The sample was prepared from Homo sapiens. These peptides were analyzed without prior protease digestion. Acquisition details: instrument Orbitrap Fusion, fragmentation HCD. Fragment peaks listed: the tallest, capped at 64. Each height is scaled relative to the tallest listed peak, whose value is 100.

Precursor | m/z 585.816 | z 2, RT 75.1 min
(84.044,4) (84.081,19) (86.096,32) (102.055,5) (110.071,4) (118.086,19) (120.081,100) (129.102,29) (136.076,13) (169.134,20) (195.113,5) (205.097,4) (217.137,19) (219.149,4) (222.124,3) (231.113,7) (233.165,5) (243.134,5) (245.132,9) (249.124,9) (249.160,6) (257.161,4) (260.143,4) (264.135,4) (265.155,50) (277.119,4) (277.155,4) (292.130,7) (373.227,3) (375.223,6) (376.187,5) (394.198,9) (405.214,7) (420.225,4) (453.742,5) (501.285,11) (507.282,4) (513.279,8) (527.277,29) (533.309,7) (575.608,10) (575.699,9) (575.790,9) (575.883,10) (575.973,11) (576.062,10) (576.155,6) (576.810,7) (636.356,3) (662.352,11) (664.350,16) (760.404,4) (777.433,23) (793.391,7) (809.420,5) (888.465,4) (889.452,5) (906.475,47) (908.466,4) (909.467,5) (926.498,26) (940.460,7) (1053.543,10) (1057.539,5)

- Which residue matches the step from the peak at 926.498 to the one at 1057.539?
  The two peaks differ by 131.041; this matches methionine (M), residue mass 131.040.

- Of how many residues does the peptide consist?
  Residues: 9.

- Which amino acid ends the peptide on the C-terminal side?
  Valine, symbol V.

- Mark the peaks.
  y1 +V at 118.086, y2 +F at 265.155, y3 +E at 394.198, y4 +I at 507.282, y7 +KQY at 926.498, y8 +M at 1057.539, b2 +LM at 245.132, b3 +K at 373.227, b4 +Q at 501.285, b5 +Y at 664.350, b6 +I at 777.433, b7 +E at 906.475, b7(2+) at 453.742, b8 +F at 1053.543, b8(2+) at 527.277, y3-H2O at 376.187, y7-NH3 at 909.467, b6-NH3 at 760.404, b7-H2O at 888.465, b7-NH3 at 889.452, a2 at 217.137, a5 at 636.356, parent-H2O(2+) at 576.810, internal IE at 243.134, internal EF-CO at 249.124, internal YI-CO at 249.160, internal KQ at 257.161, internal MK at 260.143, internal QY-CO at 264.135, internal EF at 277.119, internal YI at 277.155, internal QY at 292.130, internal QYI at 405.214, internal KQY at 420.225, internal KQYI at 533.309, E-H2O immonium at 84.044, K-NH3 immonium at 84.081, L/I immonium at 86.096, E immonium at 102.055, F immonium at 120.081, Y immonium at 136.076

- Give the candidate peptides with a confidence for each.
  LMKQYIEFV (prob. 99%)